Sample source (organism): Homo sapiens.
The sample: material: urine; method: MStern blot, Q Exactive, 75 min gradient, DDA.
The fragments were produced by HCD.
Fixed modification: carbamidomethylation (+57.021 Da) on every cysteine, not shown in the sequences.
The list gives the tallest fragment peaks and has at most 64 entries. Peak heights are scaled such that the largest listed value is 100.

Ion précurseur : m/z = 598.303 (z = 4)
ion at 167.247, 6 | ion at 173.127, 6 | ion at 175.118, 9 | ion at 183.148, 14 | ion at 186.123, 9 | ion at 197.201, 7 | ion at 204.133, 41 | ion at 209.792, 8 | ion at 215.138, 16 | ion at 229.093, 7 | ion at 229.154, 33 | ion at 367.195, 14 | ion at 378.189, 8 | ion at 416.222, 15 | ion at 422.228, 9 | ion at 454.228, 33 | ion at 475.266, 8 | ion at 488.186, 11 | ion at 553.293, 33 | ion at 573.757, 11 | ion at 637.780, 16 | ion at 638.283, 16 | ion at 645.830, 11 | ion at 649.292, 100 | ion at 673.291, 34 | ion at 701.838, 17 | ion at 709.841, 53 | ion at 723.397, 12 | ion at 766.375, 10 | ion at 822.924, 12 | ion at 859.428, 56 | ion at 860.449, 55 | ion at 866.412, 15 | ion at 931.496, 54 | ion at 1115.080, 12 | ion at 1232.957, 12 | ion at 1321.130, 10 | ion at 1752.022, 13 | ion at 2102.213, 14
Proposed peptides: {"FKGDSGGPLLCNNVAHGIVSYGK": "confident, 99%"}
Calculated mass: 2389.1849 Da; Share of listed intensity explained: 61%; Bond coverage: 11 of 22; Protein's organism: Homo sapiens; Precursor neutral mass: 2389.183 Da
Fragment ions: y2-H2O 186.123 | y2 204.133 | internal NN 229.093 | y3 367.195 | y4 454.228 | internal CNNV 488.186 | y5 553.293 | b7 649.292 | y13^2 709.841 | y7 723.397 | y14^2 766.375 | y15^2 822.924 | b9 859.428 | y8 860.449 | y9 931.496